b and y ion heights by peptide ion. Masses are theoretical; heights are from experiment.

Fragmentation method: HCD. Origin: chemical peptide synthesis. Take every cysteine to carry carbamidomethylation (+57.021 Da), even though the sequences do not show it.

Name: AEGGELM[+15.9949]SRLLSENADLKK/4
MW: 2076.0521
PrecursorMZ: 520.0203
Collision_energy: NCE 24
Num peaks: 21
147.113 1 y1
201.087 30 b2
258.108 2 b3
344.703 2 y6^2
388.292 2 y3
452.740 3 y8^2
458.596 1 y12^3
503.319 2 y4
507.608 2 y13^3
509.282 1 y9^2
545.303 8 y14^3
574.356 2 y5
588.317 3 y15^3
607.324 7 y16^3
626.331 100 y17^3
669.346 5 y18^3
687.391 5 y12^2
688.399 4 y6
760.909 8 y13^2
817.441 7 y7
904.473 6 y8

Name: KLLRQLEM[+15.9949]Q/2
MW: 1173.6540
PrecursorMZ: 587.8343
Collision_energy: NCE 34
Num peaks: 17
147.076 93 y1
242.186 12 b2
294.112 64 y2
355.270 6 b3
376.761 5 b6^2
423.154 6 y3
441.282 35 b7^2
511.371 16 b4
514.800 53 b8^2
536.238 2 y4
639.430 16 b5
752.514 39 b6
820.398 16 y6
881.557 100 b7
933.482 52 y7
1028.592 24 b8
1046.566 34 y8

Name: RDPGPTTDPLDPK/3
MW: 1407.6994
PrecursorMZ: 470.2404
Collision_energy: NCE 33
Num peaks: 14
147.113 28 y1
244.166 100 y2
262.135 2 b5^2
272.135 32 b2
312.659 4 b6^2
359.193 4 y3
369.188 2 b3
426.210 72 b4
569.329 33 y5
624.310 7 b6
684.356 5 y6
785.404 5 y7
840.385 7 b8
886.452 2 y8

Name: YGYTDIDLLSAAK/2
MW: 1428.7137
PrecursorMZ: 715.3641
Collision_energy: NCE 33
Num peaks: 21
147.113 19 y1
218.150 19 y2
221.092 72 b2
289.187 20 y3
376.219 70 y4
384.155 23 b3
485.203 11 b4
489.303 33 y5
523.790 2 y10^2
600.230 12 b5
602.387 32 y6
605.322 1 y11^2
713.314 1 b6
717.414 68 y7
828.341 3 b7
830.498 48 y8
941.425 1 b8
945.525 83 y9
1046.573 100 y10
1209.636 20 y11
1266.658 35 y12

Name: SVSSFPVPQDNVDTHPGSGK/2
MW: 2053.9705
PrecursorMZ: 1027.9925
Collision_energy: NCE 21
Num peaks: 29
187.108 3 b2
274.140 3 b3
361.172 5 b4
445.241 42 y5
508.240 17 b5
582.299 8 y6
605.293 5 b6
676.315 18 y13^2
683.347 28 y7
704.361 37 b7
774.376 66 y15^2
798.374 7 y8
847.910 14 y16^2
891.426 11 y17^2
897.442 2 y9
929.473 4 b9
934.942 26 y18^2
954.940 2 b19^2
1011.485 15 y10
1044.500 8 b10
1126.512 4 y11
1257.611 3 b12
1351.624 100 y13
1372.638 11 b13
1450.692 3 y14
1473.686 3 b14
1547.745 45 y15
1610.745 14 b15
1694.813 3 y16